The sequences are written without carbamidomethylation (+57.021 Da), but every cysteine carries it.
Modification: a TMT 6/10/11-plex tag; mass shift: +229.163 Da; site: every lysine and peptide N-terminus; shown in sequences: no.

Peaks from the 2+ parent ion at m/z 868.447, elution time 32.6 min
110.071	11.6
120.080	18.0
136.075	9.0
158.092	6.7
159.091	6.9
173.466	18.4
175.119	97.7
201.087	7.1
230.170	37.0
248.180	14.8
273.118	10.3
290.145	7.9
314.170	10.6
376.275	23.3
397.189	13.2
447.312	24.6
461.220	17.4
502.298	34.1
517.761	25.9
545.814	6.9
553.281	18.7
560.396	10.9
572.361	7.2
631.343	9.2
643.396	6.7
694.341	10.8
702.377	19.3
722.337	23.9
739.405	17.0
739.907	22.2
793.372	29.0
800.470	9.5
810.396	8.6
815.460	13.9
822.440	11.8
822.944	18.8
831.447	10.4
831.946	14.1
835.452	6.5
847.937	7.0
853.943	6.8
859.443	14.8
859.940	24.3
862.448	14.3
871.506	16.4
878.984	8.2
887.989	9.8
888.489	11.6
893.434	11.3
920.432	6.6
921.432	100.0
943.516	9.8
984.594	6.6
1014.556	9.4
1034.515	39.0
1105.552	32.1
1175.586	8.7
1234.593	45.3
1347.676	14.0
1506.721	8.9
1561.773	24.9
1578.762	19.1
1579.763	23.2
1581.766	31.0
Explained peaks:
175.119: y1+ +R
290.145: y2+ +D
502.298: y4+ +LV
631.343: y5+ +E
702.377: y6+ +A
815.460: y7+ +I
943.516: y8+ +Q
1014.556: y9+ +A
722.337: b4+
793.372: b5+ +A
921.432: b6+ +Q
1034.515: b7+ +I
1105.552: b8+ +A
1234.593: b9+ +E
1347.676: b10+ +L
1561.773: b12+ +VD
158.092: y1-NH3+
273.118: y2-NH3+
694.341: a4+
893.434: a6+
859.443: prec-H2O++
859.940: prec-NH3++
201.087: internal AE
314.170: internal IAE
136.075: immonium Y
230.170: cleaved tag
Best match: Q(-nh3)YSMAQIAELVDR (likely, 70%); or anything else (long shot, 30%)
Measured neutral mass: 1734.879 Da

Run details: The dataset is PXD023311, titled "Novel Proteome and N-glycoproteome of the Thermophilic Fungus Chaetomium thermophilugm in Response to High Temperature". The material is from Thermochaetoides thermophila. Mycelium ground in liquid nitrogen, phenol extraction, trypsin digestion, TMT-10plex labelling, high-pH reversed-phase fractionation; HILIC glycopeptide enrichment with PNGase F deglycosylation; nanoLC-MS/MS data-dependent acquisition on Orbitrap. The sample: strain: CGMCC 3.17990; material: mycelium; medium: CCM medium; time: 3 days growth; temperature: 30, 50 and 55 °C mixed in one TMT set; fraction: 8. Cleavage enzyme: trypsin. The spectra come from Q Exactive Plus, and fragmentation was by HCD.